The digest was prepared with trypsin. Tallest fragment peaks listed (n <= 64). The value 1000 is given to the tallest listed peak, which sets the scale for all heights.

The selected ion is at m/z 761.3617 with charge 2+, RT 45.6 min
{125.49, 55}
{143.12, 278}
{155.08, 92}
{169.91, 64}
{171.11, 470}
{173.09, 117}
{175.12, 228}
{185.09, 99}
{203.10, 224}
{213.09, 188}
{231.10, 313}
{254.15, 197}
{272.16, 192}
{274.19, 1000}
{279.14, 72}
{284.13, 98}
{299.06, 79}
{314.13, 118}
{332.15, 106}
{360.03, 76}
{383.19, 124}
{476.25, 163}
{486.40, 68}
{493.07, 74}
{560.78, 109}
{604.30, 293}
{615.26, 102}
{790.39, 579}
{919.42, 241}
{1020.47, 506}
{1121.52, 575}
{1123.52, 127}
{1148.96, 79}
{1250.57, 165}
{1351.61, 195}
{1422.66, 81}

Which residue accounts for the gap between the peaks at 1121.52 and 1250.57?
The match is glutamate (E): gap 129.05, residue mass 129.04.

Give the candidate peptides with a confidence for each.
VATETTEWQSDVR - very strong

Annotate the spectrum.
{"y1": 175.12, "y2": 274.19, "y4": 476.25, "y5": 604.30, "y6": 790.39, "y7": 919.42, "y8": 1020.47, "y9": 1121.52, "y10": 1250.57, "y11": 1351.61, "y12": 1422.66, "b2": 171.11, "b3": 272.16, "b3-H2O": 254.15, "b4-H2O": 383.19, "a2": 143.12, "int(AT-H2O)": 155.08, "int(AT)": 173.09, "int(TT-H2O)": 185.09, "int(TT)": 203.10, "int(TE-H2O)": 213.09, "int(TE)": 231.10, "int(TET-H2O)": 314.13, "int(TET)": 332.15}

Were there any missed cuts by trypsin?
No missed cleavages.